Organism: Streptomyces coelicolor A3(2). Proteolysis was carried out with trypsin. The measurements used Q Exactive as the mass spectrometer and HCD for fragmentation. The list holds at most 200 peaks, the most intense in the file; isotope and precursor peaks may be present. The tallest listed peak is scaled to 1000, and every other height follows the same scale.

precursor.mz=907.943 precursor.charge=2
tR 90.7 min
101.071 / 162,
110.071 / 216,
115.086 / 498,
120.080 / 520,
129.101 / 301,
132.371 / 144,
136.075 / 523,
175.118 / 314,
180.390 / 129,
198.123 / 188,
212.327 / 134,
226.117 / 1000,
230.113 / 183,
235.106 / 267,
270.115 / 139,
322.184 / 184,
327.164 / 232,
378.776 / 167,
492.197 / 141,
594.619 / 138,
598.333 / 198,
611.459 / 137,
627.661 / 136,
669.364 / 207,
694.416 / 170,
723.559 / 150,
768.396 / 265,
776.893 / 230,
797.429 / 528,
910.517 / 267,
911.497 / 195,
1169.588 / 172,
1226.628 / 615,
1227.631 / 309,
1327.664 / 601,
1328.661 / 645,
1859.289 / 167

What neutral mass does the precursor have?
1813.871 Da, found by subtracting 1.00728 from the m/z and multiplying the difference by 2.

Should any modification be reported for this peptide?
Yes, modified as follows: carbamidomethylation on C7.

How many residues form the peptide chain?
Number of residues: 15.

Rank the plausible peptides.
1. DFPQTGC[Carbamidomethyl]VIQAYLFR, very strong

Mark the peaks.
226.12 PQ internal, 1328.66 y11 isotope, 1226.63 y10, 1327.66 y11, 797.43 y6, 136.08 Y immonium, 120.08 F immonium, 175.12 y1, 1227.63 y10 isotope, 235.11 a2, 910.52 y7, 768.40 y13-NH3 2+, 327.16 PQT internal, 776.89 y13 2+, 669.36 y5, 598.33 y4, 198.12 PQ-CO internal, 322.18 y2, 230.11 QT internal, 1169.59 y9, 101.07 Q immonium

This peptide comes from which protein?
proline dehydrogenase (SCO5519, Q9Z560), residues 154 to 168.